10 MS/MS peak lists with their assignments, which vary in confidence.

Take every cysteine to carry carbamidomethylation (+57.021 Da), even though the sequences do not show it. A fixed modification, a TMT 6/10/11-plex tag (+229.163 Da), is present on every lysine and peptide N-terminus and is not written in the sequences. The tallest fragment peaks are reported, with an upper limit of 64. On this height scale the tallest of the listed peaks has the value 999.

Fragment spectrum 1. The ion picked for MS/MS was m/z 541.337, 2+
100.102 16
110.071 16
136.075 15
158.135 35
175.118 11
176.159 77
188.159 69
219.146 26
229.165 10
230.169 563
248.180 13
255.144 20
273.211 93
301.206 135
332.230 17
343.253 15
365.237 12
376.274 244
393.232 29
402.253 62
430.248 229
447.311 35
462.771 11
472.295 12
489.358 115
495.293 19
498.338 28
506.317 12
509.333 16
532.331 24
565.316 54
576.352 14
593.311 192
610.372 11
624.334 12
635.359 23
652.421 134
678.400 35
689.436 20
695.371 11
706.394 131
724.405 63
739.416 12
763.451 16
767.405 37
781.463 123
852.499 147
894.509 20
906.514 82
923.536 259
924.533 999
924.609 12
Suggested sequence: not identified

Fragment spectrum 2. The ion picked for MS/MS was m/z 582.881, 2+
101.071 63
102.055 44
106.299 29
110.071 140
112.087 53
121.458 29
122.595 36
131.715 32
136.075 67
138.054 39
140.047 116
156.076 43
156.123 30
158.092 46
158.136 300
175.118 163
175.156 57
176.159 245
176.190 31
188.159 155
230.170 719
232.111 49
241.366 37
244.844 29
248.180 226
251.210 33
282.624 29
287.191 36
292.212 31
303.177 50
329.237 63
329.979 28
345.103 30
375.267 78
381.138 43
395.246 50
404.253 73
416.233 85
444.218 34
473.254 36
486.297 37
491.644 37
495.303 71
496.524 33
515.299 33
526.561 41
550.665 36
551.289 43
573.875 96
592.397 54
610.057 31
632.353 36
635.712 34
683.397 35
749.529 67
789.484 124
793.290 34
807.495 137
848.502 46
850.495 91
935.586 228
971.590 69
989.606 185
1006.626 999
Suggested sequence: unassigned

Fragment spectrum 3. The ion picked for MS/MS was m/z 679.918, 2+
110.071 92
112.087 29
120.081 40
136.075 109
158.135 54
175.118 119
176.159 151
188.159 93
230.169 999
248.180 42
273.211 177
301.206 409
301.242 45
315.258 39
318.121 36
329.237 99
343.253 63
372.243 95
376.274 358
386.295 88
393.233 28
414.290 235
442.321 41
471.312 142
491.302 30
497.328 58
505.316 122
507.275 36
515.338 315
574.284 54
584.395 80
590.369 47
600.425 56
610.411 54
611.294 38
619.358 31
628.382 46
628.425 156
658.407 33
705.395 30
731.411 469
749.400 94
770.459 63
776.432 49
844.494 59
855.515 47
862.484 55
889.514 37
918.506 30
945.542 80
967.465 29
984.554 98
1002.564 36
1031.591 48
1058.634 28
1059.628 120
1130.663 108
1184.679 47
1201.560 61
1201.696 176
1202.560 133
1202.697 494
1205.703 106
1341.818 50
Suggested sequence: AITLPEEK (probable, 90%)
Matched peaks:
110.071 92 none
112.087 29 none
120.081 40 none
136.075 109 none
158.135 54 none
175.118 119 none
176.159 151 none
188.159 93 none
230.169 999 tag ion
248.180 42 none
273.211 177 a1
301.206 409 b1
301.242 45 none
315.258 39 none
318.121 36 none
329.237 99 none
343.253 63 none
372.243 95 none
376.274 358 y1
386.295 88 a2
393.233 28 none
414.290 235 b2
442.321 41 none
471.312 142 none
491.302 30 none
497.328 58 b3-H2O
505.316 122 y2
507.275 36 none
515.338 315 b3
574.284 54 none
584.395 80 none
590.369 47 none
600.425 56 a4
610.411 54 b4-H2O
611.294 38 none
619.358 31 none
628.382 46 none
628.425 156 b4
658.407 33 none
705.395 30 none
731.411 469 y4
749.400 94 none
770.459 63 none
776.432 49 none
844.494 59 y5
855.515 47 none
862.484 55 none
889.514 37 none
918.506 30 none
945.542 80 y6
967.465 29 none
984.554 98 none
1002.564 36 none
1031.591 48 none
1058.634 28 y7
1059.628 120 none
1130.663 108 none
1184.679 47 none
1201.560 61 none
1201.696 176 none
1202.560 133 none
1202.697 494 none
1205.703 106 none
1341.818 50 none

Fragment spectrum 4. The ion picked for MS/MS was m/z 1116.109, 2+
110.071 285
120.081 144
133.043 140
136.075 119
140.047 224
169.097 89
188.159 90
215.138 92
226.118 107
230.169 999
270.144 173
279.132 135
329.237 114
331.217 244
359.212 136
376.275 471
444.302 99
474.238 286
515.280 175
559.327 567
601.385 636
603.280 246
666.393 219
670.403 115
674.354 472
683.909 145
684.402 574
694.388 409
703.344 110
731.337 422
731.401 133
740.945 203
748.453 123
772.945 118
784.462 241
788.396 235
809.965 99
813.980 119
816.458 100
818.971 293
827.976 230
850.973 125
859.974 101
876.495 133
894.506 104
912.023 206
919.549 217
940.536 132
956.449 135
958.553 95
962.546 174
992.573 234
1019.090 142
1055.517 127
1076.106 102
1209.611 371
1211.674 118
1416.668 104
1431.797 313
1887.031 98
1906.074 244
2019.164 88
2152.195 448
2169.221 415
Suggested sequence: EDEQPGAVIAPFFPQK (secure, 98%)
Matched peaks:
110.071 285 none
120.081 144 immonium F
133.043 140 none
136.075 119 none
140.047 224 none
169.097 89 none
188.159 90 none
215.138 92 none
226.118 107 internal PGA
230.169 999 tag ion
270.144 173 none
279.132 135 none
329.237 114 none
331.217 244 a1
359.212 136 b1
376.275 471 y1
444.302 99 none
474.238 286 b2
515.280 175 none
559.327 567 none
601.385 636 y3
603.280 246 b3
666.393 219 none
670.403 115 none
674.354 472 none
683.909 145 none
684.402 574 none
694.388 409 none
703.344 110 a4
731.337 422 b4
731.401 133 none
740.945 203 none
748.453 123 y4
772.945 118 none
784.462 241 none
788.396 235 none
809.965 99 none
813.980 119 none
816.458 100 none
818.971 293 none
827.976 230 none
850.973 125 none
859.974 101 none
876.495 133 none
894.506 104 none
912.023 206 none
919.549 217 none
940.536 132 none
956.449 135 b7
958.553 95 none
962.546 174 none
992.573 234 y6
1019.090 142 none
1055.517 127 b8
1076.106 102 none
1209.611 371 none
1211.674 118 none
1416.668 104 none
1431.797 313 none
1887.031 98 none
1906.074 244 none
2019.164 88 none
2152.195 448 none
2169.221 415 none

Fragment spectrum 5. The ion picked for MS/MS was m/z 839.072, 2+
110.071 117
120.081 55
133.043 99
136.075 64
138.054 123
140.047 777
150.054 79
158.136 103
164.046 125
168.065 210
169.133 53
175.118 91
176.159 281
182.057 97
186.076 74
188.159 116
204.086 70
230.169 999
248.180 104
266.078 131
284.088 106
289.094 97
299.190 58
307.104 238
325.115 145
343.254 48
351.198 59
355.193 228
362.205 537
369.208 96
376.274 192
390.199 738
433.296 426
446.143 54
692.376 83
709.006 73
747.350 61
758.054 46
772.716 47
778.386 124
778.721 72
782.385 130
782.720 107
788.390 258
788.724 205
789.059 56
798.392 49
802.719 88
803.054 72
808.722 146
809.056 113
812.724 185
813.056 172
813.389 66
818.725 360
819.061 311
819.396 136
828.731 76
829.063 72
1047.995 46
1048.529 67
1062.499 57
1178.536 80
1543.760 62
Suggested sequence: unassigned

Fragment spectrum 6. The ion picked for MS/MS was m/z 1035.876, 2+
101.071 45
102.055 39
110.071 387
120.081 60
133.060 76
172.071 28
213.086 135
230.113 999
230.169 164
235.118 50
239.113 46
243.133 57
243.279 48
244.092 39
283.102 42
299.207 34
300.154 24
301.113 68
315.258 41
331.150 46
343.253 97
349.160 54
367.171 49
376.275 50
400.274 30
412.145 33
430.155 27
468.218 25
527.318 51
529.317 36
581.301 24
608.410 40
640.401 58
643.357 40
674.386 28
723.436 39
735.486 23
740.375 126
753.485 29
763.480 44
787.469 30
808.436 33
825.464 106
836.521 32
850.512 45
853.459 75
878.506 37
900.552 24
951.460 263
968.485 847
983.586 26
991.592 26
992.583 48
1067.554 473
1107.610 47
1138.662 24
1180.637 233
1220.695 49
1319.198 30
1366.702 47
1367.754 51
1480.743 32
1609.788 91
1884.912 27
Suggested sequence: none found

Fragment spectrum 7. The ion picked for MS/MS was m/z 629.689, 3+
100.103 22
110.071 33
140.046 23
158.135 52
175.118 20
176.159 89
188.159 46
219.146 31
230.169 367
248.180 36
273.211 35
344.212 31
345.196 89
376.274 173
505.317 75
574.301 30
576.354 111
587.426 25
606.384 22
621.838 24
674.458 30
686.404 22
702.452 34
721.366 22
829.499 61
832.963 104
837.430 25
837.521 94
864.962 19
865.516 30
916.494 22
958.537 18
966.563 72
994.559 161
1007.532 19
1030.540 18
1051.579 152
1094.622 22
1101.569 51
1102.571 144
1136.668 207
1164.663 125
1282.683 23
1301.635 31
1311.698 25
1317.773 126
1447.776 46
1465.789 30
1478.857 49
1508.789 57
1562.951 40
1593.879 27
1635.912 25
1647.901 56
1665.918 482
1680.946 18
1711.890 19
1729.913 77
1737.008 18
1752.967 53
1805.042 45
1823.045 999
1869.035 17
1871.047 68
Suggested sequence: DKYEGLM(+15.99)AEK (secure, 99%)
Matched peaks:
100.103 22 none
110.071 33 none
140.046 23 none
158.135 52 none
175.118 20 none
176.159 89 none
188.159 46 none
219.146 31 none
230.169 367 tag ion
248.180 36 none
273.211 35 none
344.212 31 none
345.196 89 b1
376.274 173 y1
505.317 75 y2
574.301 30 none
576.354 111 y3
587.426 25 none
606.384 22 none
621.838 24 none
674.458 30 a2
686.404 22 none
702.452 34 b2
721.366 22 none
829.499 61 y6-CH4SO
832.963 104 none
837.430 25 none
837.521 94 a3
864.962 19 none
865.516 30 b3
916.494 22 none
958.537 18 y7-CH4SO
966.563 72 a4
994.559 161 b4
1007.532 19 none
1030.540 18 none
1051.579 152 b5
1094.622 22 none
1101.569 51 none
1102.571 144 none
1136.668 207 a6
1164.663 125 b6
1282.683 23 none
1301.635 31 none
1311.698 25 b7
1317.773 126 none
1447.776 46 b9-CH4SO
1465.789 30 none
1478.857 49 y9-CH4SO
1508.789 57 none
1562.951 40 none
1593.879 27 none
1635.912 25 none
1647.901 56 none
1665.918 482 none
1680.946 18 none
1711.890 19 none
1729.913 77 none
1737.008 18 none
1752.967 53 none
1805.042 45 none
1823.045 999 none
1869.035 17 none
1871.047 68 none

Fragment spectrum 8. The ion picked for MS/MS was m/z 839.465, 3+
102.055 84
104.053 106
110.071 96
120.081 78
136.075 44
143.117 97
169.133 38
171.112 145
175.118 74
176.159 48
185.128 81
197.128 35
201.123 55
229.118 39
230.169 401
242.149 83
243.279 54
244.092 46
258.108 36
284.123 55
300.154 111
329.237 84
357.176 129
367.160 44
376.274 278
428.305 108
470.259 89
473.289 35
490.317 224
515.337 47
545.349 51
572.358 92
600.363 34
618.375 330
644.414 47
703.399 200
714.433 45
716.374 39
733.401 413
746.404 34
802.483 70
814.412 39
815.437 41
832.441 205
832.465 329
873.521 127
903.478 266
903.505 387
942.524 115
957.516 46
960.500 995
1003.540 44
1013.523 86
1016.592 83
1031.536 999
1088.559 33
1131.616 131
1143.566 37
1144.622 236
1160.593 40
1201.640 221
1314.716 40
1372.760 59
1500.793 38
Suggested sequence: VVSGMEAGAIGLADIAVDQNK (secure, 99%)
Matched peaks:
102.055 84 immonium E
104.053 106 immonium M
110.071 96 none
120.081 78 none
136.075 44 none
143.117 97 internal IG-CO
169.133 38 none
171.112 145 internal IG
175.118 74 none
176.159 48 none
185.128 81 internal AI
197.128 35 none
201.123 55 internal DI-CO
229.118 39 internal DI
230.169 401 tag ion
242.149 83 internal GAI
243.279 54 none
244.092 46 internal DQ
258.108 36 internal EAG
284.123 55 none
300.154 111 internal LAD
329.237 84 b1
357.176 129 internal GLAD
367.160 44 none
376.274 278 y1
428.305 108 b2
470.259 89 none
473.289 35 y2-NH3
490.317 224 y2
515.337 47 b3
545.349 51 none
572.358 92 b4
600.363 34 y3-H2O
618.375 330 y3
644.414 47 none
703.399 200 b5
714.433 45 none
716.374 39 y4-NH3
733.401 413 y4
746.404 34 none
802.483 70 none
814.412 39 none
815.437 41 y5-NH3
832.441 205 b6
832.465 329 y5
873.521 127 none
903.478 266 b7
903.505 387 y6
942.524 115 none
957.516 46 none
960.500 995 b8
1003.540 44 a9
1013.523 86 b9-H2O
1016.592 83 y7
1031.536 999 b9
1088.559 33 none
1131.616 131 y8
1143.566 37 none
1144.622 236 b10
1160.593 40 none
1201.640 221 b11
1314.716 40 b12
1372.760 59 y11
1500.793 38 b14

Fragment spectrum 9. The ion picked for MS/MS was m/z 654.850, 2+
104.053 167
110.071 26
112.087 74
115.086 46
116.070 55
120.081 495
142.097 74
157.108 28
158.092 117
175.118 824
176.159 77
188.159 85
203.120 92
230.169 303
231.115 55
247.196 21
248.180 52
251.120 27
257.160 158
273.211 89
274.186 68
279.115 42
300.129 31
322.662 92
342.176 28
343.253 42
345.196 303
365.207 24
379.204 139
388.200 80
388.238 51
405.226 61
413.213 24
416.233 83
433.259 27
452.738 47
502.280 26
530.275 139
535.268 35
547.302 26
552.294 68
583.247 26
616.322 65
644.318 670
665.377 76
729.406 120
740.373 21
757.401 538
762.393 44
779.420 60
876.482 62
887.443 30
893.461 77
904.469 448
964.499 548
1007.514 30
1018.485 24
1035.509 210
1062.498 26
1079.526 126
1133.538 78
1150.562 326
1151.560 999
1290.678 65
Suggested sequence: unidentified

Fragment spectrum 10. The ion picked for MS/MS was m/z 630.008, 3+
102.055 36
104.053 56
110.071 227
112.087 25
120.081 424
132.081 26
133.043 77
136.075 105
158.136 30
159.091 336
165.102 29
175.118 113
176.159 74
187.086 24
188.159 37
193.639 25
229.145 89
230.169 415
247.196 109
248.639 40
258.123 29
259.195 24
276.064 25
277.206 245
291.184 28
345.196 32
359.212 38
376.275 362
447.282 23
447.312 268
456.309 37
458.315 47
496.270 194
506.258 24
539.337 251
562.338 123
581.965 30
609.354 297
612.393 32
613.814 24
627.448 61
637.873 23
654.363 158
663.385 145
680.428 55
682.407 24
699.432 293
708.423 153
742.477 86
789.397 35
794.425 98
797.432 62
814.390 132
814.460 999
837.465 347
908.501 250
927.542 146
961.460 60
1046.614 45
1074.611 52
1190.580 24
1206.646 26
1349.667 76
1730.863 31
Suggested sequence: EHLVEAWMTDAK (secure, 99%)
Matched peaks:
102.055 36 immonium E
104.053 56 immonium M
110.071 227 immonium H
112.087 25 none
120.081 424 none
132.081 26 none
133.043 77 none
136.075 105 none
158.136 30 none
159.091 336 immonium W
165.102 29 none
175.118 113 none
176.159 74 none
187.086 24 none
188.159 37 none
193.639 25 none
229.145 89 none
230.169 415 tag ion
247.196 109 none
248.639 40 b2²⁺
258.123 29 none
259.195 24 none
276.064 25 none
277.206 245 none
291.184 28 none
345.196 32 none
359.212 38 b1
376.275 362 y1
447.282 23 none
447.312 268 y2
456.309 37 none
458.315 47 none
496.270 194 b2
506.258 24 none
539.337 251 none
562.338 123 y3
581.965 30 none
609.354 297 b3
612.393 32 none
613.814 24 none
627.448 61 none
637.873 23 none
654.363 158 none
663.385 145 y4
680.428 55 a4
682.407 24 none
699.432 293 none
708.423 153 b4
742.477 86 none
789.397 35 none
794.425 98 y5
797.432 62 none
814.390 132 none
814.460 999 none
837.465 347 b5
908.501 250 b6
927.542 146 none
961.460 60 none
1046.614 45 none
1074.611 52 none
1190.580 24 none
1206.646 26 none
1349.667 76 none
1730.863 31 none

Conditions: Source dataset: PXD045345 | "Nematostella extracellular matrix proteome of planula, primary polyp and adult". Sample source (organism): Nematostella vectensis. Protease: trypsin. Mass spectrometer: Q Exactive.